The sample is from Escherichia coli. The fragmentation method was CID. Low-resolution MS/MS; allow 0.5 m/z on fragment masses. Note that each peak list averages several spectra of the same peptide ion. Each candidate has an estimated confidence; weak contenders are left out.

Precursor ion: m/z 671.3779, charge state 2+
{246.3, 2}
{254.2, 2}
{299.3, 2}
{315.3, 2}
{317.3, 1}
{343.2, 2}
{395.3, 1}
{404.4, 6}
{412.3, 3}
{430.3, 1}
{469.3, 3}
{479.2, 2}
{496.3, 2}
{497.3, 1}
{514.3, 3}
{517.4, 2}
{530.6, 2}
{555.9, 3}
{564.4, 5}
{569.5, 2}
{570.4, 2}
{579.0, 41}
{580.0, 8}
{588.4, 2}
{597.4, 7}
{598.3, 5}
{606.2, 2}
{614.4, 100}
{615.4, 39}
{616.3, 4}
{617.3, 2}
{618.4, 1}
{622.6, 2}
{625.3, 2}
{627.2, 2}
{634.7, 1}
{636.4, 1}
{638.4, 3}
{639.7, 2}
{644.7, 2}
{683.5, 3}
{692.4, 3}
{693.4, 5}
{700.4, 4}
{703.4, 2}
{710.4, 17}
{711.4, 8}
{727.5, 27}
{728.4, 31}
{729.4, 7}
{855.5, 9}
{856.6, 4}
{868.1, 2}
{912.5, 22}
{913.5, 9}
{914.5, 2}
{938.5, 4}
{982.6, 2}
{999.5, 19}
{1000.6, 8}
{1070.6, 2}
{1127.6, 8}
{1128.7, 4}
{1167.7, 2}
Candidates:
- ITGASGQIPISAAR - very strong
PTMs: none
Chemical formula: C57H100N18O19
Theoretical neutral mass: 1340.7412 Da
Explained intensity: 60%
Organism: Escherichia coli
Assigned peaks: y5 = 517.4, y6 = 614.4, y7 = 727.5, y8 = 855.5, y9 = 912.5, y10 = 999.5, y12 = 1127.6, y12^2+ = 564.4, b4 = 343.2, b8 = 728.4, b10 = 938.5, b5-H2O = 412.3, b6-H2O = 469.3, a8 = 700.4, b8-H2O or y7-NH3 = 710.4, b8 isotope = 729.4, y8 isotope = 856.6, y9 isotope = 913.5, y10 isotope = 1000.6, y12 isotope = 1128.7